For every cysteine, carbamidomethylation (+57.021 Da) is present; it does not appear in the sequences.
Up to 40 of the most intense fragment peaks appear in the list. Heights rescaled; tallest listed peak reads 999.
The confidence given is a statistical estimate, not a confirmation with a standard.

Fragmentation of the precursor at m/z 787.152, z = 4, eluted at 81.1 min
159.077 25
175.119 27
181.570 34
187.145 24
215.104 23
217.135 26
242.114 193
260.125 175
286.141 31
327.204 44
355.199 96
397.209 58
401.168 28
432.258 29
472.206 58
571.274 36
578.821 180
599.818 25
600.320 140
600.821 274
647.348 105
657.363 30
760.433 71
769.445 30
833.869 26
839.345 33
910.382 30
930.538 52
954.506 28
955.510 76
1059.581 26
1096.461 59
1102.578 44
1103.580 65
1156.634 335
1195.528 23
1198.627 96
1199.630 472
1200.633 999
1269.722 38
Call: ADVDAVWAGWGHASENPLLPEK[Acetyl]LSQSK[Acetyl]R, probability 0.40; or anything else, probability 0.60
Precursor neutral mass: 3144.579 Da
Annotation: {"y1": 175.119, "y3": 432.258, "y5": 647.348, "y6": 760.433, "y7": 930.538, "y8": 1059.581, "y9": 1156.634, "y9++": 578.821, "y10": 1269.722, "b3": 286.141, "b4": 401.168, "b5": 472.206, "b6": 571.274, "b16++": 833.869, "a2": 159.077, "int. PEK[Acetyl]": 397.209}

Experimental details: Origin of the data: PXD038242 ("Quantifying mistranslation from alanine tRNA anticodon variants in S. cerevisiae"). The sample derives from Saccharomyces cerevisiae. Recorded for this sample: material: cells; medium: medium lacking leucine and uracil. Proteins were subjected to digestion with trypsin. How were the spectra acquired? On Orbitrap Eclipse, using HCD.